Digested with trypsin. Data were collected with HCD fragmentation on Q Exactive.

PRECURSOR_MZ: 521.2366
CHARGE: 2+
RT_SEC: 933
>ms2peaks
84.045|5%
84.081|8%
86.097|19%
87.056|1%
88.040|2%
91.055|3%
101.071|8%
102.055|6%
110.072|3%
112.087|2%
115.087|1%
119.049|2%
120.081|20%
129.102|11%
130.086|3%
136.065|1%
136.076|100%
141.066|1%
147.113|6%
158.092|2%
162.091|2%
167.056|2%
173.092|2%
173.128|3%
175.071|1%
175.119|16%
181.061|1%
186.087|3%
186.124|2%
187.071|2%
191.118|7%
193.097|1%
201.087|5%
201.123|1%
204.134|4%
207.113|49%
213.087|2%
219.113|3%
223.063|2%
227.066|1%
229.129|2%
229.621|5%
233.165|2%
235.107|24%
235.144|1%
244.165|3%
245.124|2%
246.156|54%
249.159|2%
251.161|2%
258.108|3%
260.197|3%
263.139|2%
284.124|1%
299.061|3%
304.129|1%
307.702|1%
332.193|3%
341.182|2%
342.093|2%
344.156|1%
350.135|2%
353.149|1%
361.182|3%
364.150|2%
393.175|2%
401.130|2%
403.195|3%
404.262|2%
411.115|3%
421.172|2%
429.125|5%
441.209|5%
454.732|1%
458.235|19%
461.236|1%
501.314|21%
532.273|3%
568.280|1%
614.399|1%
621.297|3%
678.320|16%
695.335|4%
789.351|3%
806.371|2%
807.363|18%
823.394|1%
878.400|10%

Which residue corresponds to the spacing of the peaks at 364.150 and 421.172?
Observed difference: 57.022. Matching residue: glycine (G). Residue mass: 57.021.

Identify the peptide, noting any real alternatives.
{"YAEGYPN(+0.98)AR": "99%"}

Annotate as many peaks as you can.
84.045 immonium E-H2O; 102.055 immonium E; 112.087 immonium R-NH3; 136.076 immonium Y; 158.092 y1-NH3+; 173.092 int. AE-CO; 175.119 y1+; 187.071 int. EG; 201.087 int. AE; 207.113 a2+; 213.087 int. PN(+0.98); 229.129 y2-NH3+; 229.621 y4++; 235.107 b2+; 246.156 y2+; 258.108 int. AEG; 284.124 int. PN(+0.98)A; 344.156 y3-NH3+; 350.135 int. EGY; 361.182 y3+; 364.150 b3+; 393.175 a4+; 421.172 b4+; 441.209 y4-NH3+; 458.235 y4+; 621.297 y5+; 678.320 y6+; 789.351 y7-H2O+; 807.363 y7+; 878.400 y8+

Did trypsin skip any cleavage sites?
Count: 0.

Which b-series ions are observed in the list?
b2, b3 and b4.